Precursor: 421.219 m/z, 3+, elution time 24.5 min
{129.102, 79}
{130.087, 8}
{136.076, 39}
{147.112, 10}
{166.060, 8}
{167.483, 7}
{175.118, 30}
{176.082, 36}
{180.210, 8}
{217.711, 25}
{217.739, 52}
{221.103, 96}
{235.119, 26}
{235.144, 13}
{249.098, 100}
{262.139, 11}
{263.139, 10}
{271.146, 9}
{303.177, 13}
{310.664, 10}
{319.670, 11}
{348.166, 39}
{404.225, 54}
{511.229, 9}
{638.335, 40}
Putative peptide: [-17.0265]-QHVYLPHTAGR
P(correct): 0.99
Competing matches: none close
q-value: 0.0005
Interpreted peaks: y1 175.118 | y3 303.177 | y4 404.225 | y5++ 271.146 | y6 638.335 | y6++ 319.670 | b2 249.098 | b3 348.166 | b4 511.229 | y5-H2O++ 262.139 | y6-H2O++ 310.664 | a2 221.103 | int PH 235.119 | int VY-CO 235.144 | int VY 263.139 | Y immonium 136.076

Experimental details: The peptides result from digestion with trypsin. Instrument: Q Exactive (fragmentation by HCD).